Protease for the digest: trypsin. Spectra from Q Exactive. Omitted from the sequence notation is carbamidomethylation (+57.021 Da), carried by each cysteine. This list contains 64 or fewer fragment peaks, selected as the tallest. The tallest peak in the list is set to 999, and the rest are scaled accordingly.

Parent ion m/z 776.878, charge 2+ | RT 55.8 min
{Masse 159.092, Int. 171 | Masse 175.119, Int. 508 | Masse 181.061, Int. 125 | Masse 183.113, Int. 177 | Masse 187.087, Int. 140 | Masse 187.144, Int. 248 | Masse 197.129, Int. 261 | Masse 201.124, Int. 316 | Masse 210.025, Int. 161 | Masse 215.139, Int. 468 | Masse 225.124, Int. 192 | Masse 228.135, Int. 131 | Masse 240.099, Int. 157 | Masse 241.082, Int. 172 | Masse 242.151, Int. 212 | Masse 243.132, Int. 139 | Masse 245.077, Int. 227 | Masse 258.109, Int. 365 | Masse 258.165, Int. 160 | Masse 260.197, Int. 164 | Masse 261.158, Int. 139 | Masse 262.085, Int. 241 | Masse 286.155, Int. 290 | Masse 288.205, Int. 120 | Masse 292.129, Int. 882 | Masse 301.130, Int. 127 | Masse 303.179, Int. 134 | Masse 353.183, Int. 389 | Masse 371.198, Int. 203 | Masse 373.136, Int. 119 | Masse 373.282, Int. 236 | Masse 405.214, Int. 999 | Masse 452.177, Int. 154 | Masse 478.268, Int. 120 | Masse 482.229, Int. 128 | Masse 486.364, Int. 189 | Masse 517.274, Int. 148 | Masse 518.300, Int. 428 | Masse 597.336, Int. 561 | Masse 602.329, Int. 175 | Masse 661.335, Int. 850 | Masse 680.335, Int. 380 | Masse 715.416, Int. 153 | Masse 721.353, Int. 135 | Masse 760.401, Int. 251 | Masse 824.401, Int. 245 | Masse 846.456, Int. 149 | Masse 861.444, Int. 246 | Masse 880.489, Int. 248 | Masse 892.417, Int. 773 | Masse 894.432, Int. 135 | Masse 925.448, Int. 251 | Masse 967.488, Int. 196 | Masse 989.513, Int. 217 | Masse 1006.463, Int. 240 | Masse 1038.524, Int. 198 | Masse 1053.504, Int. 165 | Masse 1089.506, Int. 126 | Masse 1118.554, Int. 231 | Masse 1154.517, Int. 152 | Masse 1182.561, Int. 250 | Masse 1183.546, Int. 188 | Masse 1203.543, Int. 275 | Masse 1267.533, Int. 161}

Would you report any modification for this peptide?
Yes (oxidation on M10).

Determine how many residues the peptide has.
12 residues long.

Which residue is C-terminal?
R = arginine.

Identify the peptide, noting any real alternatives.
ELQEQTYPEM[+15.9949]LR (confident)

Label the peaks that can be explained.
175.119 y1+, 215.139 a2+, 225.124 b2-H2O+, 243.132 b2+, 288.205 y2+, 353.183 b3-H2O+, 371.198 b3+, 482.229 b4-H2O+, 597.336 y5-CH4SO+, 661.335 y5+, 760.401 y6-CH4SO+, 824.401 y6+, 861.444 y7-CH4SO+, 892.417 b7+, 925.448 y7+, 989.513 y8-CH4SO+, 1053.504 y8+, 1118.554 y9-CH4SO+, 1182.561 y9+

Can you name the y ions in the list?
y1, y2, y5, y6, y7, y8 and y9.

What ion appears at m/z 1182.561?
The m/z 1182.561 peak is y9+, meaning the last 9 residues (EQTYPEMLR), charge 1+.

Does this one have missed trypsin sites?
None were missed.

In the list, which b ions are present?
b2, b3 and b7.